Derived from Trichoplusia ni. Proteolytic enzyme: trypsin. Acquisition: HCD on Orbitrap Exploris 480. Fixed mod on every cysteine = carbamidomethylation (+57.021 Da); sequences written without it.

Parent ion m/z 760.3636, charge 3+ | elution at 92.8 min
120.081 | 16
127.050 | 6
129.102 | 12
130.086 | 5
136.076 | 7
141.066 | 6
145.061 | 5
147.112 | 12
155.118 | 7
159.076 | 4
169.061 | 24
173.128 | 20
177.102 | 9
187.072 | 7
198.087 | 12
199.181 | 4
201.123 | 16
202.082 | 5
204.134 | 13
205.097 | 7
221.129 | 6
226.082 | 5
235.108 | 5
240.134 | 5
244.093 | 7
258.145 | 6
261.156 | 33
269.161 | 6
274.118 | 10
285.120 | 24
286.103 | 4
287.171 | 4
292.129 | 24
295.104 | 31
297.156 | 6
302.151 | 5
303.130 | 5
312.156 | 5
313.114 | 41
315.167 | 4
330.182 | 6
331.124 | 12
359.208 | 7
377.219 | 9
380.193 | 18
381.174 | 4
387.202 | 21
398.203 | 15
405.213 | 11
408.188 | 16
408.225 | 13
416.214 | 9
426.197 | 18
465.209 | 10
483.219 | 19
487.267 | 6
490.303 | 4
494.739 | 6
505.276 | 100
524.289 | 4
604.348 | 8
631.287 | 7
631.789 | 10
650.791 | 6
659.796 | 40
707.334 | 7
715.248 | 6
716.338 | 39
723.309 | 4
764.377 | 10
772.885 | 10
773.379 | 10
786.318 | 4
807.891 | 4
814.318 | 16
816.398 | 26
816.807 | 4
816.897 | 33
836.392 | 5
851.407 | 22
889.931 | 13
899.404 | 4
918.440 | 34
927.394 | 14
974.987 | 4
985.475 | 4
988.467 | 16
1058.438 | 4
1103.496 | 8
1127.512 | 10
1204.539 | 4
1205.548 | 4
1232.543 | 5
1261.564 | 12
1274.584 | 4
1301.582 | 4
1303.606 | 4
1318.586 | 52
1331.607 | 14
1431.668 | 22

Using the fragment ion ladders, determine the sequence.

The precursor's neutral mass is 2278.069 Da, given m/z 760.3636 and charge 3+.

y series, read from the C-terminus, beginning at water plus a proton (19.018):
y1 147.112: +128.094 = K
y2 204.134: +57.022 = G
y3 261.156: +57.022 = G
y4 408.225: +147.069 = F
y5 505.276: +97.051 = P
y6 604.348: +99.072 = V
y7 764.377: +160.029 = C(+57.02)
y8 851.407: +87.030 = S
y9 988.467: +137.060 = H
y10 1103.496: +115.029 = D
y11 1204.539: +101.043 = T
y12 1261.564: +57.025 = G
y13 1318.586: +57.022 = G
y14 1431.668: +113.082 = L/I
Remaining mass between the last y ion and MH+: 847.41 = a gap, left open

Reading from the N-terminal end, the b series starts at a proton (1.007):
b ion 187.072: +186.065 = a gap (could be W, or A + D, or E + G, in either order)
b ion 244.093: +57.021 = G
b ion 331.124: +87.031 = S

b 331.124 plus y 1431.668 differs from the neutral mass plus two protons by 517.29 = a gap, left open

That gives [186.065]GS[517.29]LGGTDHSCVPFGGK; these steps do not settle the rest. Each L may be isoleucine.

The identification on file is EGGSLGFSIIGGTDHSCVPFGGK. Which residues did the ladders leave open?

EG weighs 186.064, for the gap of 186.065.
LGFSI weighs 517.290, for the gap of 517.29.
Its calculated mass is 2278.069 Da, and the precursor gives 2278.069.

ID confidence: 99%
Marked peaks:
120.081: immonium F
127.050: GS-H2O internal
129.102: y1-H2O
130.086: y1-NH3
145.061: GS internal
147.112: y1
159.076: a2
169.061: b2-H2O
173.128: SL-CO internal
177.102: GF-CO internal
187.072: b2
201.123: SL internal
202.082: GGS internal
204.134: y2
205.097: GF internal
226.082: b3-H2O
235.108: FS internal
240.134: GSL-H2O internal
244.093: b3
258.145: GSL internal
261.156: y3
274.118: GFS-H2O internal
292.129: GFS internal
302.151: PFG internal
303.130: a4
313.114: b4-H2O
315.167: GGSL internal
331.124: b4
405.213: SLGF internal
408.225: y4
426.197: b5-H2O
483.219: b6-H2O
494.739: y9^2
505.276: y5
604.348: y6
631.287: y12^2
631.789: y12^2 isotope
650.791: y13-H2O^2
659.796: y13^2
707.334: y14-H2O^2
716.338: y14^2
764.377: y7
772.885: y15^2
773.379: y15^2 isotope
807.891: y16-NH3^2
816.398: y16^2
816.897: y16^2 isotope
851.407: y8
889.931: y17^2
918.440: y18^2
974.987: y19^2
988.467: y9
1103.496: y10
1204.539: y11
1205.548: y11 isotope
1261.564: y12
1318.586: y13
1431.668: y14